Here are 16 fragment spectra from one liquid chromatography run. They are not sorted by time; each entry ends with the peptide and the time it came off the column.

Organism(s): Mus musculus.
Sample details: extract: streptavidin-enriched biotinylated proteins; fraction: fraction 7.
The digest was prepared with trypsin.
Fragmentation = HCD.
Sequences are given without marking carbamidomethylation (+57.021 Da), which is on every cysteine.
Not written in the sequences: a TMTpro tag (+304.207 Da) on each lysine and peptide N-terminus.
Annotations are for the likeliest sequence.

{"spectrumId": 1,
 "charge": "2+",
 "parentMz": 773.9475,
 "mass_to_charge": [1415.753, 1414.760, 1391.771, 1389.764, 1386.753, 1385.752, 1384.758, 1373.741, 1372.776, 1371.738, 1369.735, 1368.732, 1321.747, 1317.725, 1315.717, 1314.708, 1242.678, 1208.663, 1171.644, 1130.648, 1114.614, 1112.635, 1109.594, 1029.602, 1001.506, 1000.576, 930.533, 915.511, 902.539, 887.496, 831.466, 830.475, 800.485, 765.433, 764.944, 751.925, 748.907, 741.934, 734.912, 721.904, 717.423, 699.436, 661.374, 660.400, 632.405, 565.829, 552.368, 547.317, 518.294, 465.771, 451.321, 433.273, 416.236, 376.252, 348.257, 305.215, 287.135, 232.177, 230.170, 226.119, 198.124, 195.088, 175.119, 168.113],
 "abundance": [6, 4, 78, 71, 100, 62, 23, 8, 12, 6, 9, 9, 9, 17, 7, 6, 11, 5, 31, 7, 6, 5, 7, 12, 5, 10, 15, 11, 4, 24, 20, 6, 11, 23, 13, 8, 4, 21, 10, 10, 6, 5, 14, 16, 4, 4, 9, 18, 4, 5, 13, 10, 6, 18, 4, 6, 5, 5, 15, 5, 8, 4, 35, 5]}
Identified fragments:
* 175.12 = y1
* 1171.64 = y12
* 887.50 = y9
* 765.43 = p-NH3^2
* 831.47 = b7
* 376.25 = b1
* 547.32 = b3
* 660.40 = b4
* 930.53 = b8
* 764.94 = p-H2O^2
* 1372.78 = b12
* 1029.60 = b9
* 433.27 = b2
* 1000.58 = y10
* 1130.65 = b10
* 305.22 = intact tag
* 830.48 = y8
* 1114.61 = y11
* 717.42 = b5
* 1112.64 = b10-H2O
* 287.14 = y2-NH3
* 632.41 = a4
* 518.29 = y4
* 348.26 = a1
* 902.54 = a8
Proposed sequence: AGNLGGGVVTIER
Assignment confidence: 0.99
tR = 43.1 min

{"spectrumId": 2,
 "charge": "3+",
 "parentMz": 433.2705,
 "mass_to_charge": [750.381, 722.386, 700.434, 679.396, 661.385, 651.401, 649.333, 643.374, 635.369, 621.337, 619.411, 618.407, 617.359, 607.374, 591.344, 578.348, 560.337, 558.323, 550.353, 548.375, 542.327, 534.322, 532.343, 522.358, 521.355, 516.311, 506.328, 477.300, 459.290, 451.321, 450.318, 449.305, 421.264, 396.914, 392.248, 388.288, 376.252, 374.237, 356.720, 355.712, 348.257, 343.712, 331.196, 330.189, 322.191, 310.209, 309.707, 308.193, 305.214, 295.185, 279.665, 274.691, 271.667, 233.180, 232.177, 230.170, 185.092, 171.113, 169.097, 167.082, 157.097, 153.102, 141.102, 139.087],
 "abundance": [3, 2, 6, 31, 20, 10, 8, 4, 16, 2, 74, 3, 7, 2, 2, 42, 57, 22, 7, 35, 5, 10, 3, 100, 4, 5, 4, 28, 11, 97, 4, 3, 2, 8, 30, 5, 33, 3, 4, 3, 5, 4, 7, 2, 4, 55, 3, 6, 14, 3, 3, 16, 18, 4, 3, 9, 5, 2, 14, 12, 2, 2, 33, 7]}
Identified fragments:
* 522.36 = y2
* 451.32 = y1
* 619.41 = y3
* 560.34 = b3-H2O
* 310.21 = y3^2
* 578.35 = b3
* 141.10 = int PA-CO
* 376.25 = b1
* 679.40 = b4
* 477.30 = b2
* 661.39 = b4-H2O
* 305.21 = intact tag
* 169.10 = int PA
* 459.29 = b2-H2O
* 651.40 = a4
* 550.35 = a3
* 348.26 = a1
* 449.31 = a2
Proposed sequence: ATTTPAK
Assignment confidence: 0.98
tR = 16.9 min

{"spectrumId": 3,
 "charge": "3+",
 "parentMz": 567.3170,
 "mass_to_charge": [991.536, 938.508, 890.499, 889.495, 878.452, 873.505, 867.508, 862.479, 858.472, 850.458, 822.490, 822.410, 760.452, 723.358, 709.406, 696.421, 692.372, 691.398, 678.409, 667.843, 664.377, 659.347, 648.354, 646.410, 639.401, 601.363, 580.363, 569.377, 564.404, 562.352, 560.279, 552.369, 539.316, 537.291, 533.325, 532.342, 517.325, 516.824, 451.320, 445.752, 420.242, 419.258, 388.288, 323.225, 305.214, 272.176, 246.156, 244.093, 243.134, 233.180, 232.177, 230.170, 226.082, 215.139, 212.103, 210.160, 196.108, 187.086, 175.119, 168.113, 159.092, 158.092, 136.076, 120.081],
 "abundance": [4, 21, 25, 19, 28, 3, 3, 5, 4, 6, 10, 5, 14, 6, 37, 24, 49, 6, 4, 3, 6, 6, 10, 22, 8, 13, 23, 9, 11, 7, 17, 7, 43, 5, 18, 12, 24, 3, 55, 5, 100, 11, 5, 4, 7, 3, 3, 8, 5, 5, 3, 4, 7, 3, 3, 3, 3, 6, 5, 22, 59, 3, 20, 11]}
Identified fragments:
* 159.09 = imm. W
* 451.32 = y1
* 692.37 = b3
* 709.41 = y3
* 878.45 = b4
* 580.36 = y2
* 532.34 = b2
* 419.26 = b1
* 822.49 = y4
* 562.35 = y2-H2O
* 305.21 = intact tag
* 664.38 = a3
* 691.40 = y3-H2O
* 850.46 = a4
* 991.54 = b5
Proposed sequence: NLCWLEEK
Assignment confidence: 0.99
tR = 69.1 min

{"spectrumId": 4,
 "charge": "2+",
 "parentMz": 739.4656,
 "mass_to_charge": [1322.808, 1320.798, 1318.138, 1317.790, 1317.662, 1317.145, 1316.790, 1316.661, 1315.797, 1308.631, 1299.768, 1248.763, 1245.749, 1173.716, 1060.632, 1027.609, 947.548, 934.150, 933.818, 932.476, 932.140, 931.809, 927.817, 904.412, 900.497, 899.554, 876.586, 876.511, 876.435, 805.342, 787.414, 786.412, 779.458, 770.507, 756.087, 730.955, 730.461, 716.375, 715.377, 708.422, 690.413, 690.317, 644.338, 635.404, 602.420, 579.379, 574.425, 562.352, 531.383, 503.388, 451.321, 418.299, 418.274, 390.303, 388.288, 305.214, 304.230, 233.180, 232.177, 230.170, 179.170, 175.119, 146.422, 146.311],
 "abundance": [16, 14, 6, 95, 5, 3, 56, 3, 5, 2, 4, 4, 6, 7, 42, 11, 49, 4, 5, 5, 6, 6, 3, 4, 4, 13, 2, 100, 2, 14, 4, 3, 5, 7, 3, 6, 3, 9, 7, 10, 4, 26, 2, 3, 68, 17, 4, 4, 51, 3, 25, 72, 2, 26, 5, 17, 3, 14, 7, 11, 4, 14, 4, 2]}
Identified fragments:
* 876.51 = y5
* 418.30 = b1
* 602.42 = b3
* 531.38 = b2
* 947.55 = y6
* 1060.63 = y7
* 390.30 = a1
* 451.32 = y1
* 305.21 = intact tag
* 579.38 = y2
* 899.55 = b6
* 1027.61 = b7
* 708.42 = y3
* 770.51 = b5
* 730.96 = p-NH3^2
* 779.46 = y4
* 574.43 = a3
* 562.35 = y2-NH3
* 690.41 = y3-H2O
* 730.46 = p-H2O^2
* 503.39 = a2
Proposed sequence: IIAPAEQK
Assignment confidence: 0.99
tR = 40.7 min

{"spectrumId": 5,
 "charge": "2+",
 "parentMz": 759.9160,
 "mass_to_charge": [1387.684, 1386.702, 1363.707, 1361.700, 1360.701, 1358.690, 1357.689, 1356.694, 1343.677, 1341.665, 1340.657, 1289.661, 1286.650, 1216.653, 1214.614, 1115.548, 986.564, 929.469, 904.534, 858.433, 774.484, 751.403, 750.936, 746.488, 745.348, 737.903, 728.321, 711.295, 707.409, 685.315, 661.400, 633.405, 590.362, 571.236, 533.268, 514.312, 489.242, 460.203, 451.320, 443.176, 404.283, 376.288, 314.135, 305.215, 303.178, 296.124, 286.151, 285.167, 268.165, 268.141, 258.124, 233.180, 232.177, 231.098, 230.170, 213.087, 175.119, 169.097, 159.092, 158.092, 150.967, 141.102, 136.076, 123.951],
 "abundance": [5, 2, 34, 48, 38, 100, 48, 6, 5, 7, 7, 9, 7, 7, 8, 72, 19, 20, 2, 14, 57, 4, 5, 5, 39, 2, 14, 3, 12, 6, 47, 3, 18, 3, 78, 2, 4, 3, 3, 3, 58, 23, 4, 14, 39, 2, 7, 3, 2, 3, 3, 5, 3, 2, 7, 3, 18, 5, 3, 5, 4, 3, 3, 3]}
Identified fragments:
* 533.27 = y4
* 1115.55 = y9
* 404.28 = b1
* 774.48 = b4
* 661.40 = b3
* 303.18 = y2
* 745.35 = y6
* 376.29 = a1
* 929.47 = y8
* 986.56 = b6
* 175.12 = y1
* 590.36 = b2
* 858.43 = y7
* 305.22 = intact tag
* 728.32 = y6-NH3
* 1216.65 = b8
* 286.15 = y2-NH3
* 746.49 = a4
* 158.09 = y1-NH3
* 314.14 = int PDT
* 751.40 = p-NH3^2
* 571.24 = int PDTEQ
* 213.09 = int PD
* 443.18 = int PDTE
* 633.41 = a3
* 258.12 = int WA
* 285.17 = y2-H2O
* 159.09 = imm. W
* 231.10 = int TE
* 296.12 = int PDT-H2O
Proposed sequence: VWAIPDTEQR
Assignment confidence: 0.99
tR = 55.7 min

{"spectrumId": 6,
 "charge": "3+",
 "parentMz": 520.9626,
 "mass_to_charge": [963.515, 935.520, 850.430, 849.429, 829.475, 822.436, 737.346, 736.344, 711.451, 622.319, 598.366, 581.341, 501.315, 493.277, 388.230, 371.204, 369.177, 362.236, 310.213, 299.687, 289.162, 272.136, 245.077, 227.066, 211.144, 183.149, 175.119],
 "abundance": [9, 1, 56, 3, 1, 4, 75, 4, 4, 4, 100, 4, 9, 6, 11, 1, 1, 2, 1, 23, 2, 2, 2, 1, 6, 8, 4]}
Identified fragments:
* 598.37 = y5
* 737.35 = b4
* 850.43 = b5
* 299.69 = y5^2
* 388.23 = y3
* 501.32 = y4
* 963.52 = b6
* 183.15 = int IP-CO
* 493.28 = b2
* 211.14 = int IP
* 622.32 = b3
* 822.44 = a5
* 175.12 = y1
* 581.34 = y5-NH3
* 711.45 = y6
* 272.14 = y2-NH3
* 362.24 = b1
* 289.16 = y2
* 245.08 = int ED
* 935.52 = a6
* 371.20 = y3-NH3
* 227.07 = int ED-H2O
* 310.21 = int PLV
Proposed sequence: GMEDLIPLVNR
Assignment confidence: 0.99
tR = 74.1 min

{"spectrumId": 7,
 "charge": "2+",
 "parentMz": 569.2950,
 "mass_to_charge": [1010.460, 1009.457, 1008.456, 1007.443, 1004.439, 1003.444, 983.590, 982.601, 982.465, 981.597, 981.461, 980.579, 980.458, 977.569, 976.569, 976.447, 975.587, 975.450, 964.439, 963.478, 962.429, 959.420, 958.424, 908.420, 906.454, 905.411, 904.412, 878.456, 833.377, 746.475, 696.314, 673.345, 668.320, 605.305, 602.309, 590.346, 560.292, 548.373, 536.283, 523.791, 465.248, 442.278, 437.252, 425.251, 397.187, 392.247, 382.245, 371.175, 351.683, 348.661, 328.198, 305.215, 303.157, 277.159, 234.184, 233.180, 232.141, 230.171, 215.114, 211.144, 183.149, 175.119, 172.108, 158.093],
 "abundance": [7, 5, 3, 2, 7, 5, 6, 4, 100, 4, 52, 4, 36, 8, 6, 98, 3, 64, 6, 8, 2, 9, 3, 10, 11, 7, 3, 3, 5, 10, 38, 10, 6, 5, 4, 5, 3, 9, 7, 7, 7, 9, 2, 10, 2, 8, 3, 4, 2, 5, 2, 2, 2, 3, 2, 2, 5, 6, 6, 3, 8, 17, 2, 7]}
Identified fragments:
* 696.31 = b3
* 175.12 = y1
* 906.45 = b5
* 425.25 = y4-NH3
* 673.35 = y6
* 442.28 = y4
* 963.48 = b6
* 158.09 = y1-NH3
* 536.28 = b2
* 465.25 = b1
* 215.11 = y2-NH3
* 668.32 = a3
* 232.14 = y2
* 602.31 = y5
* 371.18 = int CPL
* 878.46 = a5
* 560.29 = p-H2O^2
* 305.22 = intact tag
* 328.20 = y3-NH3
* 437.25 = a1
Proposed sequence: CACPLGR
Assignment confidence: 0.99
tR = 14.8 min

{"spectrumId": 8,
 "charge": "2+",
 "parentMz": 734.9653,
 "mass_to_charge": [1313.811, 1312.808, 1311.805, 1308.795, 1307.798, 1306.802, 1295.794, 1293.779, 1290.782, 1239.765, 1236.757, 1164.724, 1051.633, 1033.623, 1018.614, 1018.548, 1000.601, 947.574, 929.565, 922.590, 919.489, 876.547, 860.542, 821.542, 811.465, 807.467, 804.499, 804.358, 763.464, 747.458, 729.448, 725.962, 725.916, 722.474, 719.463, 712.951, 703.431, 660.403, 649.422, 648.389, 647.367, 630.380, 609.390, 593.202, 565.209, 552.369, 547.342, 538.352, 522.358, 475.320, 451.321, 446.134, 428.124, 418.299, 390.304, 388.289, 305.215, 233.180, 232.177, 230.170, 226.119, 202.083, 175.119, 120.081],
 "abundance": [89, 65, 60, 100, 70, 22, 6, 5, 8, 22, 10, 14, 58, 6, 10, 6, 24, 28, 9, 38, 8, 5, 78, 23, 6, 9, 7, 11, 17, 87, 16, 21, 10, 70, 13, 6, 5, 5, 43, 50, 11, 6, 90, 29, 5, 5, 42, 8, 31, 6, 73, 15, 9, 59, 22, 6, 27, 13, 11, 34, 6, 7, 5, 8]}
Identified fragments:
* 609.39 = y3
* 747.46 = b4
* 860.54 = b5
* 451.32 = y1
* 722.47 = y4
* 418.30 = b1
* 1051.63 = y7
* 648.39 = b3
* 547.34 = b2
* 922.59 = y6
* 522.36 = y2
* 947.57 = b6
* 305.22 = intact tag
* 1000.60 = b7-H2O
* 821.54 = y5
* 390.30 = a1
* 725.96 = p-H2O^2
* 729.45 = b4-H2O
* 719.46 = a4
* 1018.61 = b7
* 929.57 = b6-H2O
* 630.38 = b3-H2O
* 1033.62 = y7-H2O
Proposed sequence: IETVISAK
Assignment confidence: 0.99
tR = 60.3 min

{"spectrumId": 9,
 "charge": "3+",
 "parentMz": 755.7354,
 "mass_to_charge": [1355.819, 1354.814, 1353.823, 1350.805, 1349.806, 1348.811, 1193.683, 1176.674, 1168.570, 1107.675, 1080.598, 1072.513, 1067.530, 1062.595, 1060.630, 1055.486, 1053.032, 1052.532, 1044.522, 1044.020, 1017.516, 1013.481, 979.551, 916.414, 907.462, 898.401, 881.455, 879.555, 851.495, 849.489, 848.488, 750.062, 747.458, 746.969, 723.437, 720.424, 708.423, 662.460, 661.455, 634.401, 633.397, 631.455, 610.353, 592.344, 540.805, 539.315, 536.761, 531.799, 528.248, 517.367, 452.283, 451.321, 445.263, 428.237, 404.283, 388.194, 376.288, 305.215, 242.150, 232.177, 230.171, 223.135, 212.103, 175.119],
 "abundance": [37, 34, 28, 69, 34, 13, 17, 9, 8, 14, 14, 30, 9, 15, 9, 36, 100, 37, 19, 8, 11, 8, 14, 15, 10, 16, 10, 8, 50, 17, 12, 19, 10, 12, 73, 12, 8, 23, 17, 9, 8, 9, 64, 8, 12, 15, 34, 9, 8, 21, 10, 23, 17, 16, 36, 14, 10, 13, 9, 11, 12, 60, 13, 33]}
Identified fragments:
* 723.44 = b4
* 610.35 = b3
* 223.14 = y3^2
* 851.50 = b5
* 1055.49 = y9-NH3
* 536.76 = y9^2
* 175.12 = y1
* 1072.51 = y9
* 750.06 = p-NH3^3
* 1193.68 = b8
* 445.26 = y3
* 428.24 = y3-NH3
* 539.32 = b2
* 1062.60 = b7-H2O
* 979.55 = b6
* 388.19 = y6^2
* 1080.60 = b7
* 305.22 = intact tag
* 452.28 = b1
* 907.46 = y16^2
* 242.15 = int LQ
* 1168.57 = y10-NH3
* 528.25 = y9-NH3^2
* 592.34 = b3-H2O
Proposed sequence: FSALQQTLPAENTDNRR
Assignment confidence: 0.99
tR = 50.7 min

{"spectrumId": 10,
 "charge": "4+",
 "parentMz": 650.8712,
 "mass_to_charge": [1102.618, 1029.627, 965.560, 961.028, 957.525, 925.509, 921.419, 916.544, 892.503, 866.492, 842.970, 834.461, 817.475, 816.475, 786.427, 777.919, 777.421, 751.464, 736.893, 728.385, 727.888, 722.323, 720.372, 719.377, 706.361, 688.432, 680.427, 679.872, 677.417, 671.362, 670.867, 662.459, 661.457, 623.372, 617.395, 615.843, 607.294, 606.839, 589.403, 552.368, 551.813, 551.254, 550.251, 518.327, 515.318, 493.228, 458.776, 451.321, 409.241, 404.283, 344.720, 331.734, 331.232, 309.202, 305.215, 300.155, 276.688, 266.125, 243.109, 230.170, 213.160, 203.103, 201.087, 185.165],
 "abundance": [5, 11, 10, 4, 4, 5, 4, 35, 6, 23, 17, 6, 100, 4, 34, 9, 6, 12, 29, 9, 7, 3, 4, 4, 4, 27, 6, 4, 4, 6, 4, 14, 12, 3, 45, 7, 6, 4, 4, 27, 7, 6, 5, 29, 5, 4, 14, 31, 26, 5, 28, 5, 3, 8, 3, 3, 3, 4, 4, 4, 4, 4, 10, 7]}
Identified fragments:
* 817.48 = b5
* 617.40 = b3
* 916.54 = b6
* 786.43 = y12^2
* 451.32 = y1
* 518.33 = b2
* 736.89 = y11^2
* 552.37 = y2
* 688.43 = b4
* 866.49 = y5
* 842.97 = y13^2
* 751.46 = y4
* 1029.63 = b7
* 965.56 = y6
* 201.09 = int AE
* 728.39 = y11-NH3^2
* 777.92 = y12-NH3^2
* 727.89 = y11-H2O^2
* 185.17 = int VL-CO
* 551.81 = y7^2
* 615.84 = y9^2
* 680.43 = y3
* 671.36 = y10-NH3^2
* 834.46 = y13-NH3^2
* 777.42 = y12-H2O^2
* 892.50 = y14^2
* 404.28 = b1
* 925.51 = b15^2
* 1102.62 = y7
* 213.16 = int VL
* 679.87 = y10^2
* 670.87 = y10-H2O^2
* 243.11 = int NQ
* 961.03 = b16^2
* 589.40 = a3
* 266.13 = int GAH
* 606.84 = y9-H2O^2
* 305.22 = intact tag
* 300.16 = int VAE
* 276.69 = y2^2
Proposed sequence: VNVAEVLVNQGAHVDAQTK
Assignment confidence: 0.99
tR = 70.9 min

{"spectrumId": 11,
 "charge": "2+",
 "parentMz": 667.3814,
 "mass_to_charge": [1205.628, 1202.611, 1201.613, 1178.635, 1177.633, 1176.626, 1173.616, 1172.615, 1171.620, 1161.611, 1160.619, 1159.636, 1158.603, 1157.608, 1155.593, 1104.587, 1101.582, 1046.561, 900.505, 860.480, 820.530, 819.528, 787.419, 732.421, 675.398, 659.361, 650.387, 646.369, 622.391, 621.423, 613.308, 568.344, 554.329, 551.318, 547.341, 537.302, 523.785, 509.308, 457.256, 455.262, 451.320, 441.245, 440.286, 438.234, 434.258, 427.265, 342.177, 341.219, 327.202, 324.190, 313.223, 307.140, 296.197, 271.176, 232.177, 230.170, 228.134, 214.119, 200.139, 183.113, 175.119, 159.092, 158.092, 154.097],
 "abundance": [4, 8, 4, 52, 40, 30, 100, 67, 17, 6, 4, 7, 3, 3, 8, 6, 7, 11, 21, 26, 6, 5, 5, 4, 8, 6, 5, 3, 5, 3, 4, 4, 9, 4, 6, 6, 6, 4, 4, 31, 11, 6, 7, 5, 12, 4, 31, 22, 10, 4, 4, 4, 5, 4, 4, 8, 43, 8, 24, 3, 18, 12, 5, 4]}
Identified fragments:
* 860.48 = b5
* 900.51 = y7
* 175.12 = y1
* 434.26 = b1
* 159.09 = imm. W
* 1046.56 = b6
* 675.40 = b3
* 1159.64 = b7
* 547.34 = b2
* 659.36 = y5
* 787.42 = y6
* 158.09 = y1-NH3
* 732.42 = b4
* 271.18 = y2-NH3
* 457.26 = y3-NH3
Proposed sequence: ELQGQWLR
Assignment confidence: 0.99
tR = 46.3 min

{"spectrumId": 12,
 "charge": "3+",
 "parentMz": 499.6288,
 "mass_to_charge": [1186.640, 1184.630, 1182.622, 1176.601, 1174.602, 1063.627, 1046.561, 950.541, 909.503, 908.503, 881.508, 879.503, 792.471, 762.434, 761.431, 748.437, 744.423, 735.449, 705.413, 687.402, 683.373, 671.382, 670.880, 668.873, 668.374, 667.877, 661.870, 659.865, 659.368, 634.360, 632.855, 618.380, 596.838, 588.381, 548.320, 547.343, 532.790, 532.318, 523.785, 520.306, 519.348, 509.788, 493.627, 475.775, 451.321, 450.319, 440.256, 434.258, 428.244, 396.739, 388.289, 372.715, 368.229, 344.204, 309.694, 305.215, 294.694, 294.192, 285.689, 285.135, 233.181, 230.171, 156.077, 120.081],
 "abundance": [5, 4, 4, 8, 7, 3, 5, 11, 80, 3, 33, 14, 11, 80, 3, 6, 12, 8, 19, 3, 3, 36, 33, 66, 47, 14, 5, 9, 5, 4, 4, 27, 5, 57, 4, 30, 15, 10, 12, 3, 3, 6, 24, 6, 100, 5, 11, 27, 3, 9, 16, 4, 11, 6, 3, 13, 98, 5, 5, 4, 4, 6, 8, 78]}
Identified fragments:
* 451.32 = y1
* 294.69 = y2^2
* 762.43 = b5
* 909.50 = b6
* 120.08 = imm. F
* 588.38 = y2
* 881.51 = a6
* 547.34 = b2
* 618.38 = b3
* 434.26 = b1
* 493.63 = p-H2O^3
* 705.41 = b4
* 879.50 = y5
* 305.22 = intact tag
* 523.79 = b7^2
* 744.42 = b5-H2O
* 440.26 = y5^2
* 792.47 = y4
* 950.54 = y6
* 368.23 = y3^2
* 532.32 = y7^2
* 396.74 = y4^2
* 735.45 = y3
* 475.78 = y6^2
* 1046.56 = b7
* 285.14 = int FH
* 519.35 = a2
* 687.40 = b4-H2O
* 1063.63 = y7
Proposed sequence: EIASGFHK
Assignment confidence: 0.99
tR = 36.0 min

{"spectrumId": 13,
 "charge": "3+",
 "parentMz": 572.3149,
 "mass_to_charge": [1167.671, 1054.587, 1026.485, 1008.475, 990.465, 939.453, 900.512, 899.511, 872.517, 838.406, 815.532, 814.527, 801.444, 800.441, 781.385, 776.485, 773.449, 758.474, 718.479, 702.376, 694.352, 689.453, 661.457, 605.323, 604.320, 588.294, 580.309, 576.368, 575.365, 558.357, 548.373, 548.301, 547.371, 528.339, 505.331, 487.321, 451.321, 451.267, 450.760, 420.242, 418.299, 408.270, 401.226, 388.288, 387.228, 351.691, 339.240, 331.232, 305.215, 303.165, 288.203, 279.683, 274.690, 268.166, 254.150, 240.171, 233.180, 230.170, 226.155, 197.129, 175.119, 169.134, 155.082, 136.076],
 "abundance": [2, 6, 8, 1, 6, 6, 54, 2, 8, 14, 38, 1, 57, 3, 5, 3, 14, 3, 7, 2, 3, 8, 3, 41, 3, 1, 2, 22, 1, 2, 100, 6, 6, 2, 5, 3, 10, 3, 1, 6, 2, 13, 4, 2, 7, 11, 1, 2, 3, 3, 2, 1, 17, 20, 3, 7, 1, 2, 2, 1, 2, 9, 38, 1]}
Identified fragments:
* 548.37 = a3
* 576.37 = b3
* 838.41 = y7
* 689.45 = b4
* 1026.49 = y9
* 939.45 = y8
* 781.39 = y6
* 505.33 = b2
* 661.46 = a4
* 694.35 = y5
* 451.27 = y3
* 758.47 = b5-H2O
* 487.32 = b2-H2O
* 776.49 = b5
* 305.22 = intact tag
* 558.36 = b3-H2O
* 175.12 = y1
* 418.30 = b1
* 580.31 = y4
* 288.20 = y2
* 136.08 = imm. Y
* 1008.48 = y9-H2O
Proposed sequence: LSALSTGSNEYLR
Assignment confidence: 0.99
tR = 58.1 min

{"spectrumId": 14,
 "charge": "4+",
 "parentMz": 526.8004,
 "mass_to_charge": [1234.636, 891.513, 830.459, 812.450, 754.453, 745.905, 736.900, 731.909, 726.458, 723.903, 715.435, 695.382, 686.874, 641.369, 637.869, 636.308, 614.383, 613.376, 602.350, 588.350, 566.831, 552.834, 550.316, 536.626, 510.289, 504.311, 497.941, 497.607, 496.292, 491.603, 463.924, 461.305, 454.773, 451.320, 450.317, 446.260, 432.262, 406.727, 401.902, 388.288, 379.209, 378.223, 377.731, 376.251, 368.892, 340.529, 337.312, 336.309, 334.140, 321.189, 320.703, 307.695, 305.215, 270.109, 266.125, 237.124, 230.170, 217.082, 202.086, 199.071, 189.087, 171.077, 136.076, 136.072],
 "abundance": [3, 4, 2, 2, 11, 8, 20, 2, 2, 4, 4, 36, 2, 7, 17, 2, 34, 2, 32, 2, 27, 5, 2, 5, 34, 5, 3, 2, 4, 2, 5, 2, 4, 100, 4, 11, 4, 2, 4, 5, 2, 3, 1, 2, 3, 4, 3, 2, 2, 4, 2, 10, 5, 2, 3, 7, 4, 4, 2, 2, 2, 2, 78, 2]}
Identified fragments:
* 451.32 = y1
* 136.08 = imm. Y
* 695.38 = b10^2
* 614.38 = y2
* 510.29 = b6^2
* 602.35 = b8^2
* 566.83 = b7^2
* 736.90 = b11-H2O^2
* 637.87 = b9^2
* 754.45 = b4
* 446.26 = b5^2
* 307.70 = y2^2
* 745.91 = b11^2
* 641.37 = b3
* 504.31 = b2
* 463.92 = b10^3
* 305.22 = intact tag
* 340.53 = b6^3
* 891.51 = b5
* 723.90 = y10-NH3^2
* 217.08 = int DT
* 715.44 = y3
* 321.19 = b3^2
* 401.90 = b8^3
* 378.22 = b7^3
* 266.13 = int QH
* 497.94 = b11^3 iso1
* 613.38 = a3
* 406.73 = y4-H2O^2
* 497.61 = b11^3
* 189.09 = int DT-CO
* 376.25 = b1
* 726.46 = a4
* 199.07 = int DT-H2O
* 686.87 = b10-NH3^2
* 812.45 = y4-H2O
* 379.21 = int QHL
* 830.46 = y4
* 377.73 = b4^2
Proposed sequence: AQHLHQLAADTYK
Assignment confidence: 0.99
tR = 39.3 min

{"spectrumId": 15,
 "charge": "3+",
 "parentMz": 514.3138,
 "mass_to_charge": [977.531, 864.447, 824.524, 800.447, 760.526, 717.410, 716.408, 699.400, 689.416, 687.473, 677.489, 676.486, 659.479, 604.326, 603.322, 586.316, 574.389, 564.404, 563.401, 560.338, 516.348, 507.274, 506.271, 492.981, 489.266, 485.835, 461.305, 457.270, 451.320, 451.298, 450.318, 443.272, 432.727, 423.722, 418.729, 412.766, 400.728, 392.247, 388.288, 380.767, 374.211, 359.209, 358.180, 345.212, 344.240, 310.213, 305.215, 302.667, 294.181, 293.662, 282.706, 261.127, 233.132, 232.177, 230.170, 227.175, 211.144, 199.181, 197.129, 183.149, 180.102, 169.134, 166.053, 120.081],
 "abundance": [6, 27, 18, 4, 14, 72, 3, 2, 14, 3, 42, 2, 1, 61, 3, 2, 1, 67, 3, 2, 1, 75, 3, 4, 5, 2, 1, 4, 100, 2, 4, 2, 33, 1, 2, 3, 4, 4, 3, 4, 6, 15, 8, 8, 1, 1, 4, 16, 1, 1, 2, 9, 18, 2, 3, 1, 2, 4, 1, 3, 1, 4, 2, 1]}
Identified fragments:
* 451.32 = y1
* 507.27 = b2
* 717.41 = b4
* 564.40 = y2
* 604.33 = b3
* 677.49 = y3
* 864.45 = b5
* 233.13 = int IM[Oxidation]-CO
* 824.52 = y4
* 760.53 = y4-CH4SO
* 689.42 = a4
* 261.13 = int IM[Oxidation]
* 358.18 = int PIM[Oxidation]
* 977.53 = b6
* 374.21 = int IM[Oxidation]L
* 489.27 = b2-H2O
* 492.98 = p-CH4SO^3
* 800.45 = b5-CH4SO
* 305.22 = intact tag
* 380.77 = y4-CH4SO^2
* 392.25 = b1
* 199.18 = int LL-CO
* 183.15 = int PI-CO
* 412.77 = y4^2
* 282.71 = y2^2
* 699.40 = b4-H2O
* 211.14 = int PI
* 586.32 = b3-H2O
* 227.18 = int LL
* 659.48 = y3-H2O
Proposed sequence: SDPIM[Oxidation]LLK
Assignment confidence: 0.99
tR = 68.8 min

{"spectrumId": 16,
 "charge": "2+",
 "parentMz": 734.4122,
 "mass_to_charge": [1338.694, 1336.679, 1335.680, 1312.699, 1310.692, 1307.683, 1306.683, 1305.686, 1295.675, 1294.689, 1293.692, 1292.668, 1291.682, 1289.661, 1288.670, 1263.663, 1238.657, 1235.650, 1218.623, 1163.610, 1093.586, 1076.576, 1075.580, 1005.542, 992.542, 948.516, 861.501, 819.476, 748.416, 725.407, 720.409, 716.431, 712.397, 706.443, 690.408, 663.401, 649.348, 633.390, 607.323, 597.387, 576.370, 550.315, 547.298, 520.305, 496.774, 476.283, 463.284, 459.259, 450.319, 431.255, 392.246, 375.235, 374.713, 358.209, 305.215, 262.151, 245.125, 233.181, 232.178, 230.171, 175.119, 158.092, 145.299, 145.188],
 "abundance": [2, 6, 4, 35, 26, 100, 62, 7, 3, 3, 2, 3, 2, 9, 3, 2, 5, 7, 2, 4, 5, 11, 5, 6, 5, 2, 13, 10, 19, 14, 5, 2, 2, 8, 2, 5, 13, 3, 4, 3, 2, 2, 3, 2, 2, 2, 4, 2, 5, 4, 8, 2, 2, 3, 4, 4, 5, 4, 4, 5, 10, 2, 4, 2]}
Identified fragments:
* 748.42 = b5
* 725.41 = p-H2O^2
* 861.50 = b6
* 649.35 = b4
* 1076.58 = y10
* 175.12 = y1
* 819.48 = y7
* 392.25 = b1
* 1005.54 = y9
* 1075.58 = b8-H2O
* 1093.59 = b8
* 992.54 = b7
* 720.41 = y6
* 245.13 = y2-NH3
* 305.22 = intact tag
* 463.28 = b2
* 607.32 = y5
* 262.15 = y2
* 358.21 = y3-NH3
* 375.24 = y3
* 158.09 = y1-NH3
* 459.26 = y4-NH3
* 520.31 = b3
* 476.28 = y4
* 948.52 = y8
Proposed sequence: SAGEVLMTISR
Assignment confidence: 0.99
tR = 57.5 min